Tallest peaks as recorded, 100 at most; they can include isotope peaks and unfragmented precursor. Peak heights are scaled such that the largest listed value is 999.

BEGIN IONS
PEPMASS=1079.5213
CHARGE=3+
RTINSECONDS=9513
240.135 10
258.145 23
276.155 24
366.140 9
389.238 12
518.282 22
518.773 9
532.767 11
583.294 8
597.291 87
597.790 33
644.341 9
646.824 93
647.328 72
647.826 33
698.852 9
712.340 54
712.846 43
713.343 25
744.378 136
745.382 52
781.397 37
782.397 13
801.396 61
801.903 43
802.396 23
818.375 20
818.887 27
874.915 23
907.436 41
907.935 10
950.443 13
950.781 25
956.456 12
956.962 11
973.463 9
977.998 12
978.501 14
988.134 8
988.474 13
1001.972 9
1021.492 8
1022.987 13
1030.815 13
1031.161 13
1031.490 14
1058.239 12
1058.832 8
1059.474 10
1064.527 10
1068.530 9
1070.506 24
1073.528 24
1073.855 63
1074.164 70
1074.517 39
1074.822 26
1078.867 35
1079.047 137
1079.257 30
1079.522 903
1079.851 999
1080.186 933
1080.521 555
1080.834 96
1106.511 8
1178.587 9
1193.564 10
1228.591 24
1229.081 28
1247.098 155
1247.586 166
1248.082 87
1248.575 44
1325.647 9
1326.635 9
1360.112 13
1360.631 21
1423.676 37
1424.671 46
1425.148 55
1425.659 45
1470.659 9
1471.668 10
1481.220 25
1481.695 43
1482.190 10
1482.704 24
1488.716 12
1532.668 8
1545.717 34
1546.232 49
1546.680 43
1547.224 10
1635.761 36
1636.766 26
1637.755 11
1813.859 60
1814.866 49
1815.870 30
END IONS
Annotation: 258.145 y(2)-H2O, 276.155 y(2), 389.238 y(3), 518.282 y(4), 532.767 b(9)++, 597.291 b(10)++, 597.790 b(10)++ 13C, 644.341 b(6), 646.824 b(11)++, 647.328 b(11)++ 13C, 647.826 b(11)++ 13C2, 712.340 b(12)++, 712.846 b(12)++ 13C, 713.343 b(12)++ 13C2, 744.378 y(6), 745.382 y(6) 13C, 781.397 b(7), 782.397 b(7) 13C, 801.396 y(12)++, 801.903 y(12)++ 13C, 818.375 b(14)++, 874.915 b(15)++, 907.436 y(14)++, 907.935 y(14)++ 13C, 956.456 b(16)++, 956.962 b(16)++ 13C, 1021.492 b(17)-NH3++, 1064.527 b(9), 1073.528 prec-H2O+++, 1073.855 prec-NH3+++, 1079.522 prec+++, 1079.851 prec+++ 13C, 1080.186 prec+++ 13C2, 1080.521 prec+++ 13C3, 1178.587 y(9), 1193.564 b(10), 1228.591 y(19)++, 1247.098 b(20)++, 1325.647 y(10), 1360.112 b(22)++, 1423.676 b(12), 1424.671 b(23)++, 1471.668 y(11)-NH3, 1481.220 b(24)++, 1488.716 y(11), 1545.717 b(25)++, 1546.232 b(25)++ 13C, 1635.761 b(14), 1636.766 b(14) 13C, 1813.859 y(14), 1814.866 y(14) 13C, 1815.870 y(14) 13C2
Call: GTISREHPWEVMPDLYFYRDPEEIEK
Confidence: 0.99
Modifications: none
Molecular formula: C147H214N36O45S
Monoisotopic mass: 3235.5284 Da
Error: +4.2 ppm
Protein: Small ribosomal subunit protein uS2 (Rpsa, P14206)
Residues: 187-212
Neutral mass: 3235.542 Da
Residues the ladder does not order: G1-E6, P8-W9, P13-D14, Y18-D20, P21-E22

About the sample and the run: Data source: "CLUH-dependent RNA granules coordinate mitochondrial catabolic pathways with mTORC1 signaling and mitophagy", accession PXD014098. The sample was sourced from Mus musculus. Conditions of this sample: material: primary hepatocytes; genotype: liver-specific Cluh knockout. The protein sample was treated with trypsin for digestion. Spectra were recorded on Q Exactive using HCD fragmentation.